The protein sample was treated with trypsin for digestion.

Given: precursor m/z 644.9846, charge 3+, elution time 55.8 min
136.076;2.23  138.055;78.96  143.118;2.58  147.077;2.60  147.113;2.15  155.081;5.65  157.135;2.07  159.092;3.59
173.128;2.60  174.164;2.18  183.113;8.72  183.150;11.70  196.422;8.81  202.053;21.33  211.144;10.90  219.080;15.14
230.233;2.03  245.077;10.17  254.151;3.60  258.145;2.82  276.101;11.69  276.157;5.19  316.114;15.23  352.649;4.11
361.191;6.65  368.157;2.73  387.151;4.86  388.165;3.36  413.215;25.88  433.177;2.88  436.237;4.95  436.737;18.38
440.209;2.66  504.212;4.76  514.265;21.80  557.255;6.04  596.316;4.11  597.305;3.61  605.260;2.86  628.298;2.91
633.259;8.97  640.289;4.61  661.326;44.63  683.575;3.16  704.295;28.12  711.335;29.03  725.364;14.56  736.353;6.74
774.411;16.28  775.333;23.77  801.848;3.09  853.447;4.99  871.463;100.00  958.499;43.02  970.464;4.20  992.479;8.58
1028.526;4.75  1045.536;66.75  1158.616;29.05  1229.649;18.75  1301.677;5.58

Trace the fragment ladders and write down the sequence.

The uncharged mass of the precursor at m/z 644.9846 (3+) is 1931.932 Da.

y series, C-terminal end first, starting from the mass of water plus a proton (19.018):
y1 147.113: +128.095 = K
y2 276.157: +129.044 = E
y3 413.215: +137.058 = H
y4 514.265: +101.050 = T
y5 661.326: +147.061 = F
y6 774.411: +113.085 = L/I
y7 871.463: +97.052 = P
y8 958.499: +87.036 = S
y9 1045.536: +87.037 = S
y10 1158.616: +113.080 = L/I
y11 1229.649: +71.033 = A
The whole peptide (MH+) lies 703.29 above the last y ion, matching a stretch of undetermined residues

b ions in order from the N-terminus, measured from a proton (1.007):
b2 219.080: +218.073 = maybe A + M(+15.99), or M + S; order not shown
b3 276.101: +57.021 = G
b5 504.212: +228.111 = maybe D + L/I, or E + V, or M + P; order not shown
b6 633.259: +129.047 = E
b7 704.295: +71.036 = A
b8 775.333: +71.038 = A

Sequence with mass gaps: <gap 218.073>G<gap 228.111>EAALSSPLFTHEK. Mass does not tell L from I, so L stands for either.

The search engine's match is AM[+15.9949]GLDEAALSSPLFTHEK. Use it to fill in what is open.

AM[+15.9949] weighs 218.073, for the gap of 218.073.
LD weighs 228.111, for the gap of 228.111.
The peptide's calculated mass is 1931.930 Da.

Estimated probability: 0.99
Matched peaks:
y1 147.113
b2-CH4SO 155.081
int PL-CO 183.150
int PL 211.144
b2 219.080
int DE 245.077
y2-H2O 258.145
b3 276.101
y2 276.157
int DEA 316.114
int THE 368.157
int DEAA 387.151
y3 413.215
int M[+15.9949]GLD 433.177
y7^2 436.237
b5 504.212
y4 514.265
int PLFTH 596.316
a6 605.260
b6 633.259
b7-CH4SO 640.289
y5 661.326
b7 704.295
b8-CH4SO 711.335
int PLFTHE 725.364
y6 774.411
b8 775.333
y7-H2O 853.447
y7 871.463
y8 958.499
y9 1045.536
y10 1158.616
y11 1229.649